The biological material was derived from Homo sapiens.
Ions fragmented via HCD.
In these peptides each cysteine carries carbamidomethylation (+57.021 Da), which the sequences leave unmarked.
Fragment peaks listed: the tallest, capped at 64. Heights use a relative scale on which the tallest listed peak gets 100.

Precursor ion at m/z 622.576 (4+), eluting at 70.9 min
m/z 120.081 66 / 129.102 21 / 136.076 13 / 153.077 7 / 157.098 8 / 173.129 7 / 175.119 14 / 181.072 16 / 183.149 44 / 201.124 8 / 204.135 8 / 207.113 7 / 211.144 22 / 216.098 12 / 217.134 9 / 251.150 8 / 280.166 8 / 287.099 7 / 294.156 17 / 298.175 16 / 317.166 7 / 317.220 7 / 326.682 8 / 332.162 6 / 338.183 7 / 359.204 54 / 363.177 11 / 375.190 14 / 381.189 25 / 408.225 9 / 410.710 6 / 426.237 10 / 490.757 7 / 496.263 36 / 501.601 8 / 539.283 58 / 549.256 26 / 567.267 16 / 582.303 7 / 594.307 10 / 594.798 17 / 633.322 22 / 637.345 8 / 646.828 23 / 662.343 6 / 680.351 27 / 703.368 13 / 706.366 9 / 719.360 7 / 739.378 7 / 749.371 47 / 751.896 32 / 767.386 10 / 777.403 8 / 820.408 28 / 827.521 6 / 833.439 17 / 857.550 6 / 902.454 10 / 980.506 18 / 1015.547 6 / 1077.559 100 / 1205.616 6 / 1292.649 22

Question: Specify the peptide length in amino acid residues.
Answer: Residue count: 21.

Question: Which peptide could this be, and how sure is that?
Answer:
- [Carbamyl]-HLSWLSAFPLSQPFSLHHPSR, 99%

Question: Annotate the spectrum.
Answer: 120.08 Imm-F, 153.08 a1, 173.13 int. LS-CO, 175.12 y1, 181.07 b1, 183.15 int. PL-CO, 201.12 int. LS, 211.14 int. PL, 216.10 int. SQ, 251.15 int. LH, 280.17 int. PLS-H2O, 294.16 b2, 298.18 int. PLS, 317.17 y5²⁺, 332.16 int. PFS, 338.18 int. SLH, 359.20 y3, 363.18 b3-H2O, 375.19 b6-H2O²⁺, 381.19 b3, 410.71 b7-H2O²⁺, 426.24 int. PLSQ, 490.76 y8²⁺, 496.26 y4, 501.60 y13³⁺, 539.28 y9²⁺, 549.26 b4-H2O, 567.27 b4, 582.30 int. PFSLH, 594.31 y10-H2O²⁺, 594.80 y10-NH3²⁺, 633.32 y5, 646.83 y11²⁺, 662.34 b5-H2O, 680.35 b5, 703.37 y12²⁺, 719.36 int. PFSLHH, 749.37 b6-H2O, 751.90 y13²⁺, 767.39 b6, 820.41 b7-H2O, 833.44 y7, 980.51 y8, 1077.56 y9, 1205.62 y10, 1292.65 y11

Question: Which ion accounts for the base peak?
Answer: m/z 1077.559 is assigned as y9, that is, the last 9 residues (PFSLHHPSR), charge 1+.

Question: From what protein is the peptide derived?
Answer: Cell cycle and apoptosis regulator protein 2 (CCAR2, Q8N163), residues 260 to 280.

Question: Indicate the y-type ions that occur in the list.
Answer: y1, y3, y4, y5, y7, y8, y9, y10, y11, y12 and y13.

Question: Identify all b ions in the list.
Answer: b1, b2, b3, b4, b5 and b6.